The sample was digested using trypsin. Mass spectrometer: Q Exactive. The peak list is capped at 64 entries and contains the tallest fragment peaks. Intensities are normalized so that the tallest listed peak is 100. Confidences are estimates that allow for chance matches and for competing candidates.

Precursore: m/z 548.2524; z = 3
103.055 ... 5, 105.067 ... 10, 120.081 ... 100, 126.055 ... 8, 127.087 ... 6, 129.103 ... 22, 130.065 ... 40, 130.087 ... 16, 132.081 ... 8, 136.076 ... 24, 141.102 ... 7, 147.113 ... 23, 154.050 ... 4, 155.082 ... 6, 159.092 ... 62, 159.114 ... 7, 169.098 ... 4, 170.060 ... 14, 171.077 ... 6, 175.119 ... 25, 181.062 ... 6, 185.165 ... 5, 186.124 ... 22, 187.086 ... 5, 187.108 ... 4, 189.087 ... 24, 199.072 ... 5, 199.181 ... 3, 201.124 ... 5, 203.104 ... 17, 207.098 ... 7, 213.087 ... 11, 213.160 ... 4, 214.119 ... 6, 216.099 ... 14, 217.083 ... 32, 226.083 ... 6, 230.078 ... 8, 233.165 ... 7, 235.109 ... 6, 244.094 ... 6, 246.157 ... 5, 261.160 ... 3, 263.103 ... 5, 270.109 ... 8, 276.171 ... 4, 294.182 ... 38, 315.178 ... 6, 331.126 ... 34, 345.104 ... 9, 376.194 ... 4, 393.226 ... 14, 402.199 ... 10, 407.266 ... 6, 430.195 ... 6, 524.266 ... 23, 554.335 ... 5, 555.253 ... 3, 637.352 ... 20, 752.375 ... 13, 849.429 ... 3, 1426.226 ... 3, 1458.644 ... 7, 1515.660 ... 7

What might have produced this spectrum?
1) SENVWENDDFIFK [99%]

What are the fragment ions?
120.081 (imm(F)), 129.103 (y1-H2O+), 130.087 (y1-NH3+), 147.113 (y1+), 159.092 (imm(W)), 186.124 (internal-NV-CO), 189.087 (a2+), 199.072 (b2-H2O+), 214.119 (internal-NV), 217.083 (b2+), 226.083 (internal-EN-H2O), 230.078 (internal-ND), 233.165 (internal-FI-CO), 235.109 (internal-DF-CO), 244.094 (internal-EN), 261.160 (internal-FI), 263.103 (internal-DF), 276.171 (y2-H2O+), 294.182 (y2+), 331.126 (b3+), 345.104 (internal-NDD), 402.199 (a4+), 407.266 (y3+), 430.195 (b4+), 554.335 (y4+)
Further peaks fit a co-eluting peptide: SQLDSGFGPDLMFAR, 3+, precursor 547.60. Ions: 175.119 (y1+), 216.099 (b2+), 246.157 (y2+), 393.226 (y3+), 524.266 (y4+), 637.352 (y5+), 752.375 (y6+), 849.429 (y7+)